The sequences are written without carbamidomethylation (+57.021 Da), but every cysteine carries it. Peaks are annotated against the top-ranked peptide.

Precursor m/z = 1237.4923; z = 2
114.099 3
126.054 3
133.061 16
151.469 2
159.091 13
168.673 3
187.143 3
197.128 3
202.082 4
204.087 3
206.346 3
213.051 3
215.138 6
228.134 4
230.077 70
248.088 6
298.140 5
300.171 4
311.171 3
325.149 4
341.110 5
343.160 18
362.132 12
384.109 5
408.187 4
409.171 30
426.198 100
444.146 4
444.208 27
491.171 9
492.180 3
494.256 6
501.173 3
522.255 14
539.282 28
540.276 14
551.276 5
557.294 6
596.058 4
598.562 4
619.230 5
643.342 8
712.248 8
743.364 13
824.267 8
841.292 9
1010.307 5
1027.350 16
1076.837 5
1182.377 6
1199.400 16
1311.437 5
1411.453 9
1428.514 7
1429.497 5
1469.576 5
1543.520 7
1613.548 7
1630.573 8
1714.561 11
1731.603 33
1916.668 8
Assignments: 133.06 [y1 +N], 248.09 [y2 +D], 362.13 [y4 +GG], 491.17 [y5 +E], 619.23 [y6 +Q], 841.29 [y8 +E[Cation:Na]A], 1027.35 [y10 +AD], 1199.40 [y12 +GD], 1428.51 [y14 +TQ], 1543.52 [y15 +D], 1630.57 [y16 +S], 1731.60 [y17 +T], 230.08 [b2 +DN], 343.16 [b3 +L], 444.21 [b4 +T], 557.29 [b5 +L], 743.36 [b6 +W], 824.27 [y8-17], 1182.38 [y12-17], 1613.55 [y16-17], 1714.56 [y17-17], 213.05 [b2-17], 325.15 [b3-18], 426.20 [b4-18], 539.28 [b5-18], 540.28 [b5-17], 202.08 [a2], 187.14 [int. LT-28], 197.13 [int. LT-18], 215.14 [int. LT], 228.13 [int. NL], 300.17 [int. LW], 159.09 [W immonium]
Best candidate: DNLTLWTSDTQGDADEAQEGGDN and a sodium ion in place of a proton (+21.982 Da), position not fixed by the fragments
Estimated probability: 90%
Close rivals: none close
From protein: 14-3-3 protein zeta (LOC102655329, A0A7M7GTZ8) | Protein's organism: Apis mellifera

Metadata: In terms of species, the sample is from Apis mellifera. The protein sample was treated with trypsin for digestion. The instrument in this experiment was Q Exactive.